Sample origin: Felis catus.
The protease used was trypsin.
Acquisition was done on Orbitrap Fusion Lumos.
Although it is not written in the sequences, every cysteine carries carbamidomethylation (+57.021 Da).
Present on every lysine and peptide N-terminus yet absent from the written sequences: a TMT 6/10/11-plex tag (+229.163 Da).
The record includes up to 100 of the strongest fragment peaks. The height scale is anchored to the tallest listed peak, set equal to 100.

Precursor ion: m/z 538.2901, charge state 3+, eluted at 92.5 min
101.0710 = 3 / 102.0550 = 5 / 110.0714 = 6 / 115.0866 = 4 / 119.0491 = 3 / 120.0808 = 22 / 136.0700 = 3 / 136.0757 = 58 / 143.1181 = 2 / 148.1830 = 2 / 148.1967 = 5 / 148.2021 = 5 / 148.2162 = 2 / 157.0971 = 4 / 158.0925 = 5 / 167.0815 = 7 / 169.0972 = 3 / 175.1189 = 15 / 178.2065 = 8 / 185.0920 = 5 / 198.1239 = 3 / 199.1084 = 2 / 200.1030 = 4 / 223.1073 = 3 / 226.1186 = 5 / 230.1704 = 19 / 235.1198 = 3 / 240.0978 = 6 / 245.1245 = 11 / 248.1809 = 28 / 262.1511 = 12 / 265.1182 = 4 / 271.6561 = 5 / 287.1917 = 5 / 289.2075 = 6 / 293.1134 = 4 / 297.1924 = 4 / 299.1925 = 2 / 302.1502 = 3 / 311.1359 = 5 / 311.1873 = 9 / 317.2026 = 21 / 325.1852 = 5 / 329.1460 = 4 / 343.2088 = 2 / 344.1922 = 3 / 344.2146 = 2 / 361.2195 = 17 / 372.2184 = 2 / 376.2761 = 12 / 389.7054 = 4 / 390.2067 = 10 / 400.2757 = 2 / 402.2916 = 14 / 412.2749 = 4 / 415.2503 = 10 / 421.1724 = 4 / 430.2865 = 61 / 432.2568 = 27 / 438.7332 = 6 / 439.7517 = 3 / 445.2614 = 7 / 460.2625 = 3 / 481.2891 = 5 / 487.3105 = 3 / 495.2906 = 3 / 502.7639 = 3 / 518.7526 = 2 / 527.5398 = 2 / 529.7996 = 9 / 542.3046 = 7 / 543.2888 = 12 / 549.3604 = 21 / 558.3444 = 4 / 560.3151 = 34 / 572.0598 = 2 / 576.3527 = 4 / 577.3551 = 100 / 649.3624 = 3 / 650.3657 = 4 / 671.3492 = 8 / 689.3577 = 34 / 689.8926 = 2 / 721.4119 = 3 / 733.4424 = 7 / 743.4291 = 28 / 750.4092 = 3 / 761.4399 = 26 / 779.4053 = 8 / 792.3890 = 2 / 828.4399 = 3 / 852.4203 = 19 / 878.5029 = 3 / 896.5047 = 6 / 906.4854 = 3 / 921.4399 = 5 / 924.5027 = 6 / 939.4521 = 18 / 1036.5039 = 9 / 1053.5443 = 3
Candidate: SLFPSYEQAVSR (99%)
Mods: only the fixed ones | Elemental formula: C70[13C]4H114N17[15N]O22 | Theoretical neutral mass: 1611.8460 Da | Precursor mass error: +1.6 ppm | Matched intensity: 74% | Bonds covered: 11 of 11 | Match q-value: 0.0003 | Protein: Carbonic anhydrase (CA2, A0ABI7XXQ5) | Position in protein: 49-60 | Protein's organism: Felis catus
Peak labels:
  101.07 Imm-Q
  102.06 Imm-E
  120.08 Imm-F
  136.08 Imm-Y
  157.10 int. PS-CO
  158.09 y1-NH3
  167.08 int. PS-H2O
  175.12 y1
  185.09 int. PS
  200.10 int. QA
  230.17 whole tag
  245.12 y2-NH3
  262.15 y2
  265.12 int. YE-CO
  271.66 y5-H2O(2+)
  289.21 a1
  293.11 int. YE
  311.14 int. EQA-H2O
  317.20 b1
  329.15 int. EQA
  343.21 y3-H2O
  344.19 y3-NH3
  361.22 y3
  402.29 a2
  412.27 b2-H2O
  421.17 int. YEQ
  430.29 b2
  432.26 y4
  518.75 y9(2+)
  542.30 y5-H2O
  543.29 y5-NH3
  549.36 a3
  560.32 y5
  577.36 b3
  671.35 y6-H2O
  689.36 y6
  733.44 a5
  743.43 b5-H2O
  761.44 b5
  852.42 y7
  896.50 a6
  906.49 b6-H2O
  921.44 y8-H2O
  924.50 b6
  939.45 y8
  1036.50 y9
  1053.54 b7